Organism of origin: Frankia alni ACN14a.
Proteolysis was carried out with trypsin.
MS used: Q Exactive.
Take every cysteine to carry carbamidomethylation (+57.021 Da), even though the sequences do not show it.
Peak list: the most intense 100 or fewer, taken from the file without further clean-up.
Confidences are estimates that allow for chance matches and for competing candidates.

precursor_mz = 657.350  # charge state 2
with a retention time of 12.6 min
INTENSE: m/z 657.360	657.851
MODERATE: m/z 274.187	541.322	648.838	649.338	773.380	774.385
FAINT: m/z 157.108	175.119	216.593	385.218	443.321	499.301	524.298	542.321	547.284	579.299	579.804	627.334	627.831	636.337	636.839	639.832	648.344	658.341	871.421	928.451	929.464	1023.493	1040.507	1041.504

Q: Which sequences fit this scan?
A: RRIDPESGEVR [0.99]

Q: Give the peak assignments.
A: {"648.838": "parent-NH3++", "773.380": "y7", "541.322": "b4", "649.338": "parent-NH3++ isotope", "774.385": "y7 isotope", "274.187": "y2", "175.119": "y1", "524.298": "b4-NH3", "579.299": "y10++", "648.344": "parent-H2O++", "547.284": "y5", "542.321": "b4 isotope", "579.804": "y10++ isotope", "1040.507": "b9", "385.218": "y3-H2O", "157.108": "y1-H2O", "1041.504": "b9 isotope", "1023.493": "b9-NH3"}

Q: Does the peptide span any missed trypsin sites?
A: No cut occurred after R1 and R2, so the count is 2.

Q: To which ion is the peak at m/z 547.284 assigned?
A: The peak at m/z 547.284 belongs to y5, i.e. the last 5 residues (SGEVR), charge 1+.